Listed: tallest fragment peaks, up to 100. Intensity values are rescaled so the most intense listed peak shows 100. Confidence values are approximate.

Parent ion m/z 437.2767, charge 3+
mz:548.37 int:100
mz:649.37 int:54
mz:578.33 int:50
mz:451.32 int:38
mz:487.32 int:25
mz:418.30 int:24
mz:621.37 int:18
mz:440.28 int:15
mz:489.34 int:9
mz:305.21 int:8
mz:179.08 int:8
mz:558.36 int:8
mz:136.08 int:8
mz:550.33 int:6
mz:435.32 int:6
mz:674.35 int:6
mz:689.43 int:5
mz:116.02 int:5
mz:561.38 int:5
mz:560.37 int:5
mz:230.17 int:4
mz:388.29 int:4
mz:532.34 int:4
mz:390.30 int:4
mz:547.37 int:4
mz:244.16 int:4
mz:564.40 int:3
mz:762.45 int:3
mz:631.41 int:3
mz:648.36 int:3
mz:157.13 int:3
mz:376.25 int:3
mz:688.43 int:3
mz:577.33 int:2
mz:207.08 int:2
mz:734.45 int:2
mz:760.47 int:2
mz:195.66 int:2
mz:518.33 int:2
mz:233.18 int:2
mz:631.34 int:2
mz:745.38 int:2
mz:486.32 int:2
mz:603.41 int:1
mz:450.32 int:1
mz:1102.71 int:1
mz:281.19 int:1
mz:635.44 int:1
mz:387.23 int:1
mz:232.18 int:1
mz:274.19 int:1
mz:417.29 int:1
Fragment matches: 305.21 cleaved tag, 451.32 y1, 532.34 b3, 548.37 y2, 603.41 a4, 631.41 b4, 734.45 a5, 760.47 y4-H2O, 762.45 b5
Peptide matches:
* (tmtpro)-GLGVMPK(tmtpro) | medium
* (tmtpro)-LGGVMPK(tmtpro) | very low
The peaks leave doubt about the order of one residue pair.

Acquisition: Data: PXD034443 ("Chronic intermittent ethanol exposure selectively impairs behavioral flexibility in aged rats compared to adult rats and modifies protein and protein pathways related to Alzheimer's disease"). Sample source (organism): Rattus norvegicus. Recorded for this sample: material: hippocampus; time: young adult (8 weeks old at start); tmt mix: ethanol gavage and water gavage rats; fraction: 17. Digestion protease: trypsin. Recorded on Q Exactive HF.